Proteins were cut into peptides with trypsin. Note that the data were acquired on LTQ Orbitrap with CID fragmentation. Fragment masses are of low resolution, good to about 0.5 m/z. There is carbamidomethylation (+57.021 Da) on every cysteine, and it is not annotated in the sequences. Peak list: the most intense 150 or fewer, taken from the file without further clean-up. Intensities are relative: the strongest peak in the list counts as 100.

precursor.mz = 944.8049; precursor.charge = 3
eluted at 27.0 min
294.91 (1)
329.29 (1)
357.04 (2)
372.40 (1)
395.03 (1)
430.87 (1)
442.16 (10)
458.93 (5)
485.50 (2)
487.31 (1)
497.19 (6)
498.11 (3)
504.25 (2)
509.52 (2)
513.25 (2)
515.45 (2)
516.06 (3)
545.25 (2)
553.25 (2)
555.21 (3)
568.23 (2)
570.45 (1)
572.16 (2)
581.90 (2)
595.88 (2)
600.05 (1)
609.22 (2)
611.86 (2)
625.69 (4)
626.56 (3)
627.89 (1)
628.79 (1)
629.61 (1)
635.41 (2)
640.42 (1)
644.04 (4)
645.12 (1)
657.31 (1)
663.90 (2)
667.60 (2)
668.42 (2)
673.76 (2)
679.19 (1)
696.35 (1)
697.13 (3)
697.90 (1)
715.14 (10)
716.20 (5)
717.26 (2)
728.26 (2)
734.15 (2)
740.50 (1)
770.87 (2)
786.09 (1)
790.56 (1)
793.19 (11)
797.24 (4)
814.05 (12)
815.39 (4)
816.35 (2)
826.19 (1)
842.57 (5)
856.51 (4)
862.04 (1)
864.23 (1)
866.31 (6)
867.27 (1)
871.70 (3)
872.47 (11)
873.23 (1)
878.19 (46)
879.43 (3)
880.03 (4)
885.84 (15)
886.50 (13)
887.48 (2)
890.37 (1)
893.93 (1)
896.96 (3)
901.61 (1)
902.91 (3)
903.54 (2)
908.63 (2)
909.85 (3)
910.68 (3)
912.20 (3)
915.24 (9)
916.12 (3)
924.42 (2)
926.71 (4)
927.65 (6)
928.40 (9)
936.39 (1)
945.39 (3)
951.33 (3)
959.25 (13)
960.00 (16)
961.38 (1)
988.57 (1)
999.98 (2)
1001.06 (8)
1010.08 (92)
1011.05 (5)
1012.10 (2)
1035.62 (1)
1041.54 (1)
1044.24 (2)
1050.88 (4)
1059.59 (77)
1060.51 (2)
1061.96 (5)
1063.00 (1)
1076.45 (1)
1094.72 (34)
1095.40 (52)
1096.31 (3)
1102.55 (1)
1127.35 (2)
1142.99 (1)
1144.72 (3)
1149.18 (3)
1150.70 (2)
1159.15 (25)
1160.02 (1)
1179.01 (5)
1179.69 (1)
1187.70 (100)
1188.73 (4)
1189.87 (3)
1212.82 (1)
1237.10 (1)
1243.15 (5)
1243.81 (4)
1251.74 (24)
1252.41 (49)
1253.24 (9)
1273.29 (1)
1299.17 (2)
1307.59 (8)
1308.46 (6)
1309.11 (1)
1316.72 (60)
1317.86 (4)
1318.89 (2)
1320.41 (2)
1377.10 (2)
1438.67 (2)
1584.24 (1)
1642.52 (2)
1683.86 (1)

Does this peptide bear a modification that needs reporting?
No modification to report.

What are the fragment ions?
y15^2 at 793.19, y16^2 +V at 842.57, y17^2 +S at 885.84, y18^2 +F at 959.25, y19^2 +T at 1010.08, y20^2 +V at 1059.59, y21^2 +A at 1095.40, y22^2 +Q at 1159.15, y23^2 +G at 1187.70, y24^2 +E at 1252.41, y25^2 +E at 1316.72, y25^3 at 878.19, b4 at 458.93, b5 +G at 516.06, b6 +Q at 644.04, b7 +A at 715.14, b8 +V at 814.05, b9 +T at 915.24, y19-H2O^2 at 1001.06, y25-H2O^2 at 1307.59, b7-H2O at 697.13, b8-NH3 at 797.24, b6+i at 645.12, b7+i at 716.20, b9+i at 916.12

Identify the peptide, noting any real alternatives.
SLEEGQAVTFSVEEGNRGPQATNVNKA
Estimated confidence: 99%
Next best: none found

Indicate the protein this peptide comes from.
Putative cold-shock DNA-binding protein (C8U37_13016, A0A2T5I8W9), residues 40 to 66.

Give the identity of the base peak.
m/z 1187.70 is assigned as y23^2, that is, the last 23 residues (GQAVTFSVEEGNRGPQATNVNKA), charge 2+.

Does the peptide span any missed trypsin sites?
2, located after R17 and K26.

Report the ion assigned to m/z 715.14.
The peak at m/z 715.14 is the ion b7, which here means the first 7 residues (SLEEGQA), charge 1+.